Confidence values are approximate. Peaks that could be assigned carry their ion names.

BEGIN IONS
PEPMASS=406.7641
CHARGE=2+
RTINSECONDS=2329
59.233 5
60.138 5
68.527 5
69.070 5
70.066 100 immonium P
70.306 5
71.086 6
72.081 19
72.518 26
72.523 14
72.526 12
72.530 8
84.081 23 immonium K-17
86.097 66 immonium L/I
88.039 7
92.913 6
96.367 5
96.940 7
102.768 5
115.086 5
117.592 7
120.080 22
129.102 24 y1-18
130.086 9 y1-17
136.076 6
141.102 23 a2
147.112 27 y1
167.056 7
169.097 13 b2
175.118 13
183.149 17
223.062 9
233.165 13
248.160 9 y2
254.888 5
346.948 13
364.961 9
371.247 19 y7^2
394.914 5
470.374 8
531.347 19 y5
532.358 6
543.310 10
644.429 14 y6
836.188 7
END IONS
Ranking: {"APLGLLTK": "99%"}
Modified residues: none; Theoretical neutral mass: 811.5167 Da; Intensity explained: 54%; Backbone bonds with an ion: 5 of 7; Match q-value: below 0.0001; Organism: Nitrospira moscoviensis; Neutral mass: 811.514 Da; Order not fixed by the main ion series: G4-L6

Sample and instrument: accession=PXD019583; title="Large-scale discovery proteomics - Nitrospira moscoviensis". This one is from Nitrospira moscoviensis. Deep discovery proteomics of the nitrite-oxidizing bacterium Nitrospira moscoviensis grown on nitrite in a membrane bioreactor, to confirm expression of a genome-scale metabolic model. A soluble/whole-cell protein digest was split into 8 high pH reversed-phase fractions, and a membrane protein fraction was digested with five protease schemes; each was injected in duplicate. Recorded for this sample: run type: fraction series; strain: M-1; genome: NZ_CP011801.1; material: cells; medium: NOB mineral salts medium with nitrite; setting: membrane bioreactor, steady state; extract: soluble protein fraction, high pH reversed-phase fractionated; fraction: high pH fraction 8. Digested with trypsin. The instrument was Q Exactive.